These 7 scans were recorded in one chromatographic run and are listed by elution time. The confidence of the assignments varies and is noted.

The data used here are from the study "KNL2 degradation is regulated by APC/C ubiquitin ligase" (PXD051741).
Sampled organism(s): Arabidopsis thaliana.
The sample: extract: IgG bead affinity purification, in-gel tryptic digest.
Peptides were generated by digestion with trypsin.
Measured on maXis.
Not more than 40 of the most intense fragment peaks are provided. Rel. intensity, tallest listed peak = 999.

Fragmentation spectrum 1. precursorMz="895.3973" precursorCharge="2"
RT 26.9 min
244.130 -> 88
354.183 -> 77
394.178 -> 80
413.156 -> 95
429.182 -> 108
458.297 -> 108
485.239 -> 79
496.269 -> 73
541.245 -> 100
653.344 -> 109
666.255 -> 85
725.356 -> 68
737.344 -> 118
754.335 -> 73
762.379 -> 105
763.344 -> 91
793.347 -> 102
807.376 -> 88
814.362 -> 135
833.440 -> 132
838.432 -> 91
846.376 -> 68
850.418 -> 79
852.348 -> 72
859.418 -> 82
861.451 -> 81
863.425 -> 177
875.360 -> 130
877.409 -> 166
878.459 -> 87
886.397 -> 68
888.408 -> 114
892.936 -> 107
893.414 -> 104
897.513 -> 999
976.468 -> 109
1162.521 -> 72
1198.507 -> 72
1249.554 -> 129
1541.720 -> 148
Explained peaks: 394.18 b3-H2O, 754.34 y13-H2O++, 762.38 y6, 763.34 y13++, 877.41 y7, 886.40 precursor-H2O++, 976.47 y8, 1162.52 y10, 1249.55 y11
Call: YTFESGEVDEESNRK, high, 90%
Molecular formula: C75H112N20O31 | Error: -0.1 ppm | Order not fixed by the main ion series: Y1-T2, F3-E4, G6-E7, E10-K15

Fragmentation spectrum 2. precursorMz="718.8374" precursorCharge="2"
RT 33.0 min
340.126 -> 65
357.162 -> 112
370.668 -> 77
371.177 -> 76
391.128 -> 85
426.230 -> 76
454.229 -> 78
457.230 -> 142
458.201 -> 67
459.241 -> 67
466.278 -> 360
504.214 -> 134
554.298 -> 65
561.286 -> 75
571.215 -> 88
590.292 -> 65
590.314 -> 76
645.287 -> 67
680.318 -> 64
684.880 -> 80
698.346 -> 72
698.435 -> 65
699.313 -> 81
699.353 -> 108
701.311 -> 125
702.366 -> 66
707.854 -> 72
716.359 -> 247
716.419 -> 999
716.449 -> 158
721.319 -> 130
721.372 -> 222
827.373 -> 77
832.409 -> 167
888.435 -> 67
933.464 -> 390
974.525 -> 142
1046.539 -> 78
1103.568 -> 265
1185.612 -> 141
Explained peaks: 391.13 b4, 458.20 internal-TNQN, 459.24 y4-NH3, 504.21 b5, 590.31 y5, 832.41 y7, 933.46 y8, 1046.54 y9, 1103.57 y10
Call: DSMGLTNQNSELK, high, 90%
Molecular formula: C57H97N17O24S | Error: -0.7 ppm | Order not fixed by the main ion series: D1-M3, N7-Q8, N9-K13

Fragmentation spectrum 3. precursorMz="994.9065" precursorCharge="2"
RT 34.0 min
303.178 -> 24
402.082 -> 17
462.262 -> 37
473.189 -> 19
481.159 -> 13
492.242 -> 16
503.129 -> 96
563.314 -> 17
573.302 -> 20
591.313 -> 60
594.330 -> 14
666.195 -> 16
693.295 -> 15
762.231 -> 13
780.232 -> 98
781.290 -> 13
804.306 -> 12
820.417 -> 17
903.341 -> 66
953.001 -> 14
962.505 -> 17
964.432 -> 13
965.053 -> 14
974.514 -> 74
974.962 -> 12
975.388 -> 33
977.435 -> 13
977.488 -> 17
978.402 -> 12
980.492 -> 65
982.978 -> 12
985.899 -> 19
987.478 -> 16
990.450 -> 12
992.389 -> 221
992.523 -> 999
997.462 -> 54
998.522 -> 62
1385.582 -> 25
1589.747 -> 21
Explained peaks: 303.18 y3, 473.19 b4, 693.30 y13++, 820.42 y8, 985.90 precursor-H2O++, 1385.58 y13
Call: VDEEMTDSM(+15.99)DSSTLEAGR, low, 60%

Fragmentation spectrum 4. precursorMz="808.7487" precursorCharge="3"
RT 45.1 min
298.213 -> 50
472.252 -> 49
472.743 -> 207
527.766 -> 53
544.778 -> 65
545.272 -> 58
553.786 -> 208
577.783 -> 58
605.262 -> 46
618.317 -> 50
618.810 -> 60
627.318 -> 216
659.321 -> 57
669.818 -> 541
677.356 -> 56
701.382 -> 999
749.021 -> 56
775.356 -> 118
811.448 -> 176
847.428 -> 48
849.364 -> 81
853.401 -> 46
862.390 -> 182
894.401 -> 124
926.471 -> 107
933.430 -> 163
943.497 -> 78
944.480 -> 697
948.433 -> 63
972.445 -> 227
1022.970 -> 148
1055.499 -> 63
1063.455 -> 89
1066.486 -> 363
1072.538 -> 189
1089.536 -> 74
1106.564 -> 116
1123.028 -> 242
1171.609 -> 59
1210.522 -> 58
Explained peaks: 472.25 b9++, 472.74 y8++, 527.77 y9-H2O++, 544.78 b10-H2O++, 545.27 b10-NH3++, 553.79 b10++, 618.32 b11-H2O++, 618.81 b11-NH3++, 627.32 b11++, 659.32 b6-NH3, 847.43 y7, 926.47 b9-NH3, 943.50 b9, 944.48 y8, 1072.54 y9, 1089.54 b10-NH3, 1106.56 b10, 1171.61 y10
Call: QPVHDVPAVYFVQPTESNLQR, high, 90%
Molecular formula: C109H166N30O33 | Error: +0.4 ppm | Order not fixed by the main ion series: Q1-V9, T15-R21

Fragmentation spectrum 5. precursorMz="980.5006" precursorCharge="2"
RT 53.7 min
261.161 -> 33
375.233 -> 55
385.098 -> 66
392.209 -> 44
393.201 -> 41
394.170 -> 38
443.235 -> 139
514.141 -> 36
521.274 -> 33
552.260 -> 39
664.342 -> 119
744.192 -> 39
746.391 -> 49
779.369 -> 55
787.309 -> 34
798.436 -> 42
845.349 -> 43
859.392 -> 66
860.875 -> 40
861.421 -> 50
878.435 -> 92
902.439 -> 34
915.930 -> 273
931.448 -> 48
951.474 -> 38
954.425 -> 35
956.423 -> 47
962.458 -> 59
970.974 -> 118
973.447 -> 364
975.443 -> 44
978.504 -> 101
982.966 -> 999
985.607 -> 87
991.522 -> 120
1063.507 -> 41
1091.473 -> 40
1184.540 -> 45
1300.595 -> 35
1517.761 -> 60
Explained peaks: 443.24 y4, 746.39 y7, 798.44 b7, 861.42 y8, 1063.51 y10, 1517.76 b14
Call: KEAIDQIVMADFGVPGNR, high, 90%
Molecular formula: C85H138N24O27S | Error: -0.9 ppm | Order not fixed by the main ion series: K1-I7, M9-A10, F12-V14, P15-R18

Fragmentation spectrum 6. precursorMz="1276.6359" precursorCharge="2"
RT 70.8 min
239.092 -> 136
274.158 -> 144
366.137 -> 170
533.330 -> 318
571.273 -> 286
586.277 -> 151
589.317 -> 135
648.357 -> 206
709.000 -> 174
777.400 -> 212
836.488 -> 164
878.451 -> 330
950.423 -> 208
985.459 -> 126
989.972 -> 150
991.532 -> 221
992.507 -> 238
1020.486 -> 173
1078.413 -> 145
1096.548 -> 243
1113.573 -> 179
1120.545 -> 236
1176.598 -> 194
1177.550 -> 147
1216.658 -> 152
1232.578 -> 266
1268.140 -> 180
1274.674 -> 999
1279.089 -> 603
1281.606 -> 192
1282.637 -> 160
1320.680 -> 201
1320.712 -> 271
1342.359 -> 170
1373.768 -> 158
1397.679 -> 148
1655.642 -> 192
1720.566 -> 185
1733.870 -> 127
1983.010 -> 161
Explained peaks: 533.33 y5, 571.27 b6, 648.36 y6, 777.40 y7, 878.45 y8, 991.53 y9, 1176.60 y22++, 1232.58 b12, 1320.68 y12, 1733.87 y16
Call: EAGAEIFTNAEVSEILTEDSSIVK, high, 90%
Molecular formula: C110H178N26O43 | Error: +1.2 ppm | Order not fixed by the main ion series: E1-A2, G3-I6, F7-T8, N9-V12, S13-I15, S20-K24

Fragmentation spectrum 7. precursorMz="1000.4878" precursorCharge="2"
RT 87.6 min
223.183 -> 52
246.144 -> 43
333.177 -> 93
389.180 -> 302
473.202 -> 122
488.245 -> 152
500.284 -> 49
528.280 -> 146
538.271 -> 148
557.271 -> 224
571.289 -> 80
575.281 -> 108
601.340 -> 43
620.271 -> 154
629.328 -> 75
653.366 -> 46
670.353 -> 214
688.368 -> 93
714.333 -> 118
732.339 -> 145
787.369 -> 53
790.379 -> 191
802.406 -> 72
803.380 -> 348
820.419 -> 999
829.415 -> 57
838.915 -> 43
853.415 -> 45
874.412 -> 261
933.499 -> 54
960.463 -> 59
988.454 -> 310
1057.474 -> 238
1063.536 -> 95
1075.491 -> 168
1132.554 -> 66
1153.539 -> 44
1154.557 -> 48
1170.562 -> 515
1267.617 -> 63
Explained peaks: 473.20 b4, 538.27 y4, 620.27 b5, 790.38 b7, 1063.54 y8, 1267.62 y10
Call: (-17.03)-QVFDFLGFPWLEPHER, high, 90%
Molecular formula: C98H130N22O24 | Error: -0.9 ppm | Order not fixed by the main ion series: Q1-D4, P9-E12, P13-R16